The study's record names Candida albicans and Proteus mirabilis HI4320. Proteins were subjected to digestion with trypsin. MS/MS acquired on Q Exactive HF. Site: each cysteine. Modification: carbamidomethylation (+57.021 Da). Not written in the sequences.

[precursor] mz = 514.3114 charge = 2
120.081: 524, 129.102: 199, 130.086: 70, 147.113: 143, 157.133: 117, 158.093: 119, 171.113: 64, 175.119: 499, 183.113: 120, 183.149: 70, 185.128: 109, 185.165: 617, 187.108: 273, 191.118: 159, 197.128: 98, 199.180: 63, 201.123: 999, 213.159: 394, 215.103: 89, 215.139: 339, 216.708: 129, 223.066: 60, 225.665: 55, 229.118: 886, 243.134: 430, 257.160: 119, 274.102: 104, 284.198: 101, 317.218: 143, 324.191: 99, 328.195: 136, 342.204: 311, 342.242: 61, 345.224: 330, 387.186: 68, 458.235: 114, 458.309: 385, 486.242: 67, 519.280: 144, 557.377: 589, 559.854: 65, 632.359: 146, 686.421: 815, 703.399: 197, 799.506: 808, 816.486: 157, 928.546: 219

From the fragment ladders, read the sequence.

Converting the precursor at m/z 514.3114 (2+) to neutral mass gives 1026.608 Da.

y series from the C-terminal end, starting value H2O + H+ (19.018):
y1 175.119: +156.101 = R
y3 345.224: +170.105 = a gap (could be A + V, or G + L/I, in either order)
y4 458.309: +113.085 = L/I
y5 557.377: +99.068 = V
y6 686.421: +129.044 = E
y7 799.506: +113.085 = L/I
y8 928.546: +129.040 = E
Subtracting the last y ion from MH+: 99.07 = V

The b ladder begins at 1.007 (a proton) and is read from the N-terminus:
b2 229.118: +228.111 = a gap (could be D + L/I, or E + V, or M + P, in either order)
b3 342.204: +113.086 = L/I

So far the sequence reads VELEVL{170.105}R, with masses in place of the unread parts. Each L may be isoleucine.

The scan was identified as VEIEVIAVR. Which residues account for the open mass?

AV accounts for the 170.105 gap (calc. 170.106).
Whole peptide: calculated 1026.607 Da, measured 1026.608.

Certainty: 99%
Peak identities: y1 = 175.119, y3 = 345.224, y4 = 458.309, y5 = 557.377, y6 = 686.421, y7 = 799.506, y8 = 928.546, b2 = 229.118, b3 = 342.204, y1-NH3 = 158.093, y2-NH3 = 257.160, y3-NH3 = 328.195, b3-H2O = 324.191, a2 = 201.123, int. IA-CO = 157.133, int. AV = 171.113, int. IA = 185.128, int. VI-CO = 185.165, int. VI = 213.159, int. EI-CO = 215.139, int. EI = 243.134, int. VIA = 284.198